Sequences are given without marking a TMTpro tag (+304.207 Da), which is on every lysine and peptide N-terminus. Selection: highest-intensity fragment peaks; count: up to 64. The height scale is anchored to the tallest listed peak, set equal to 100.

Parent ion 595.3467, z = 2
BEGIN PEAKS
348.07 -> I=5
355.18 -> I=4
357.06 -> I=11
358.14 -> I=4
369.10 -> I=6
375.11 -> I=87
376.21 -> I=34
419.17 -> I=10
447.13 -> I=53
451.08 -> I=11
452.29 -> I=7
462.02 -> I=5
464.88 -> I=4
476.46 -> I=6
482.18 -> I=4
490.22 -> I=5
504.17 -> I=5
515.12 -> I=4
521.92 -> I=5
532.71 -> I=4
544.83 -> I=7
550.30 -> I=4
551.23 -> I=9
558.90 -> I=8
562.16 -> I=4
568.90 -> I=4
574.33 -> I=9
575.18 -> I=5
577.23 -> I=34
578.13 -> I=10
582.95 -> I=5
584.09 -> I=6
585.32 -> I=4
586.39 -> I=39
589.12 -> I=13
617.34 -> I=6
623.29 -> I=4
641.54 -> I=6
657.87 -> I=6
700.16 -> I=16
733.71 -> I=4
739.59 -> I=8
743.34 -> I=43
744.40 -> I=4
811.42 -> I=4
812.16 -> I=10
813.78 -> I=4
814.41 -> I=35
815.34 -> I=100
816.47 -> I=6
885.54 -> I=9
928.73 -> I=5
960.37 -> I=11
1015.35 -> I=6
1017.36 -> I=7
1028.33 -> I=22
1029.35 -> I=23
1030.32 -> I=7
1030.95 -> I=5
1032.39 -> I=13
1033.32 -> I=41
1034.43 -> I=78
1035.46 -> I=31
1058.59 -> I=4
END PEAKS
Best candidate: AAPGVDLSR 99%
Theoretical neutral mass: 1188.6787 Da; Error: +0.1 ppm; Intensity explained: 46%; Backbone bonds with an ion: 6 of 8; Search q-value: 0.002; Termini: one end was not made by the enzyme; Order taken from the database: P3-G4, L7-S8
Marked peaks: y3 = 375.11, y4 = 490.22, y5 = 589.12, y7 = 743.34, y8 = 814.41, b2 = 447.13, b5 = 700.16, b6 = 815.34, b8 = 1015.35, y3-H2O = 357.06, a1 = 348.07, a2 = 419.17, precursor-H2O++ = 586.39, y7 13C = 744.40, b6 13C = 816.47

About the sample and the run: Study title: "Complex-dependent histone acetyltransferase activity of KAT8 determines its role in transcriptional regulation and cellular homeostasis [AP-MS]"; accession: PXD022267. Organism: Homo sapiens. The sample: strain: THP-1; material: cells, anti-FLAG immunoprecipitate; treatment: anti-FLAG pull-down; mixed bait: parental, FLAG-KANSL2, FLAG-KANSL3, FLAG-KAT8. The sample was digested using trypsin. The measurements used Orbitrap Fusion Lumos as the mass spectrometer and CID for fragmentation. The fragment scans are low resolution (about ±0.5 m/z).